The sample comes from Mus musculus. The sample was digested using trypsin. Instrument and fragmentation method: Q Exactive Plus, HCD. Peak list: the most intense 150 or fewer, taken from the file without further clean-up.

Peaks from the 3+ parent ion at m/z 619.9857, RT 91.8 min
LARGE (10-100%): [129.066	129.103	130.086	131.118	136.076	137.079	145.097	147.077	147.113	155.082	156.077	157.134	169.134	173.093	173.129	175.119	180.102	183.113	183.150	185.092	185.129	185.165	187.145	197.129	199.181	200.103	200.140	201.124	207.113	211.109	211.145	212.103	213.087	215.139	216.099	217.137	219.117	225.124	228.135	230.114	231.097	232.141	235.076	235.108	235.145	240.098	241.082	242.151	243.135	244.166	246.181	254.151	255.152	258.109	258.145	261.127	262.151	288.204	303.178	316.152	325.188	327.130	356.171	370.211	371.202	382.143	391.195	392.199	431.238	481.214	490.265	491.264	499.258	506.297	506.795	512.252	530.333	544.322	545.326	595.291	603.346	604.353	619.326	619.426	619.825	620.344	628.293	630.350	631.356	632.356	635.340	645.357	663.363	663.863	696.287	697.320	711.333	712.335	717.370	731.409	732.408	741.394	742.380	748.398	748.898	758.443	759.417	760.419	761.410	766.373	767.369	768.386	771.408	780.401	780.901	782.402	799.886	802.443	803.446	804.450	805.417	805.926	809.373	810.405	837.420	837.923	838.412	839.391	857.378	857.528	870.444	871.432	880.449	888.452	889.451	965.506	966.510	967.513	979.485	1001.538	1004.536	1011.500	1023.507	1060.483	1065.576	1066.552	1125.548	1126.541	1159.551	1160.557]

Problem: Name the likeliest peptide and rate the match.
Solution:
* LQQEETQLEQSIQAGR [firm]

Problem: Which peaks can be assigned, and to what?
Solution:
ion	m/z
y1+	175.119
b2-NH3+	225.124
y2+	232.141
b2+	242.151
y3+	303.178
b3+	370.211
y7-H2O++	371.202
y4+	431.238
y5+	544.322
y5+ 13C	545.326
b5+	628.293
y6+	631.356
y6+ 13C	632.356
b6-H2O+	711.333
y7-NH3+	742.380
y7+	759.417
y7+ 13C	760.419
b7-H2O+	839.391
y8-H2O+	870.444
y8-NH3+	871.432
y8+	888.452
y8+ 13C	889.451
y9+	1001.538
Probably co-isolated: FSM(ox)VIDNGIVK, 2+, precursor 619.83. Ions: y1+ 147.113, b2+ 235.108, y2+ 246.181, b3+ 382.143, b4+ 481.214, y5+ 530.333, y6+ 645.357, y7+ 758.443